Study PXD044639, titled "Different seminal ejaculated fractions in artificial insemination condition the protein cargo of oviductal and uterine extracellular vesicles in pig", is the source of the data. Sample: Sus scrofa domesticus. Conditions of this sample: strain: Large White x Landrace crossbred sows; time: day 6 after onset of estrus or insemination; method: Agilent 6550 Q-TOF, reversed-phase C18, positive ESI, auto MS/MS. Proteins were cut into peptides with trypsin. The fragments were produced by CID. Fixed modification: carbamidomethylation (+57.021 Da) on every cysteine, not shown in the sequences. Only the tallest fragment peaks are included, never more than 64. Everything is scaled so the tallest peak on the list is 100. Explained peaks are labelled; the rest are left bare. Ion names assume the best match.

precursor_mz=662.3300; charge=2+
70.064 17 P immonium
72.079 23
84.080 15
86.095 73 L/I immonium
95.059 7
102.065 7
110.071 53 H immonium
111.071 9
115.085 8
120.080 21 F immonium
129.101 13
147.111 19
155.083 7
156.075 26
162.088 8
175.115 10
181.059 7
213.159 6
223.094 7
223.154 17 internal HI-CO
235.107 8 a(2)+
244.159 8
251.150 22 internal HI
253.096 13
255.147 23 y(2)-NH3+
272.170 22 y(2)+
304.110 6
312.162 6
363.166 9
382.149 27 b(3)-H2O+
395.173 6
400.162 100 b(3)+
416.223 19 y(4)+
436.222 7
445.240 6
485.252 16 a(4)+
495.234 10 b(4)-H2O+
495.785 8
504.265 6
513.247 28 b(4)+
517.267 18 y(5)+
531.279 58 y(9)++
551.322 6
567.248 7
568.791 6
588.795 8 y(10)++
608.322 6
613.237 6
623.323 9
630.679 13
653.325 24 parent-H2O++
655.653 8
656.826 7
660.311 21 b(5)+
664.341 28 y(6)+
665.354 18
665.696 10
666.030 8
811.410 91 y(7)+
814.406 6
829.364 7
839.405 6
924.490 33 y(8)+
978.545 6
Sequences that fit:
1) FDHIFFTGSPR (confidence 99%)
Theoretical neutral mass: 1322.6408 Da
Error: +3.5 ppm
Precursor neutral mass: 1322.645 Da
Residues the ladder does not order: G8-S9, P10-R11